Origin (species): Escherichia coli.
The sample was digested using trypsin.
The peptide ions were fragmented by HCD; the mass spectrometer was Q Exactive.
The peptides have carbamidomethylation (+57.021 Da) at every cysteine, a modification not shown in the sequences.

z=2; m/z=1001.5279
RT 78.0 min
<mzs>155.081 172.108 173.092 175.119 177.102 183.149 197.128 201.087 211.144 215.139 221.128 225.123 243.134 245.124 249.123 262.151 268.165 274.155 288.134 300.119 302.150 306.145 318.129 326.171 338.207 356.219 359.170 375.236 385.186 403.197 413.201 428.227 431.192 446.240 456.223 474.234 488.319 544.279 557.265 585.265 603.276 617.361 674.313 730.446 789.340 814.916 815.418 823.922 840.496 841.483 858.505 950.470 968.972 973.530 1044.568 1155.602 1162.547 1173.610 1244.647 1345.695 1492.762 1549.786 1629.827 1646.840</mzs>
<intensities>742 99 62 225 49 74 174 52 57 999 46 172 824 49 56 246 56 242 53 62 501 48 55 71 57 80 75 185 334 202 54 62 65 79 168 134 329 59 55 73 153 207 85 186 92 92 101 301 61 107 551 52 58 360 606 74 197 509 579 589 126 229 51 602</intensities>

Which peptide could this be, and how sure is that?
ELLPGFTAEADQLELLSR (prob. 99%)

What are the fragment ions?
| m/z | ion |
|---|---|
| 155.08 | int. PG |
| 173.09 | int. TA |
| 175.12 | y1 |
| 183.15 | int. LP-28 |
| 201.09 | int. AE |
| 211.14 | int. LP |
| 215.14 | a2 |
| 221.13 | int. FT-28 |
| 225.12 | b2-18 |
| 243.13 | b2 |
| 245.12 | y2-17 |
| 249.12 | int. FT |
| 262.15 | y2 |
| 268.17 | int. LPG |
| 288.13 | int. GFT-18 |
| 302.15 | int. PGF |
| 306.15 | int. GFT |
| 338.21 | b3-18 |
| 356.22 | b3 |
| 375.24 | y3 |
| 403.20 | int. PGFT |
| 474.23 | int. PGFTA |
| 488.32 | y4 |
| 603.28 | int. PGFTAE |
| 617.36 | y5 |
| 730.45 | y6 |
| 814.92 | y15-18^2 |
| 815.42 | y15-18^2 13C |
| 823.92 | y15^2 |
| 840.50 | y7-18 |
| 841.48 | y7-17 |
| 858.51 | y7 |
| 973.53 | y8 |
| 1044.57 | y9 |
| 1155.60 | y10-18 |
| 1173.61 | y10 |
| 1244.65 | y11 |
| 1345.70 | y12 |
| 1492.76 | y13 |
| 1549.79 | y14 |
| 1646.84 | y15 |

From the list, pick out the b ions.
b2 and b3.

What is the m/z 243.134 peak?
The peak at m/z 243.134 is the ion b2, which here means the first 2 residues (EL), charge 1+.

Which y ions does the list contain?
y1, y2, y3, y4, y5, y6, y7, y8, y9, y10, y11, y12, y13, y14 and y15.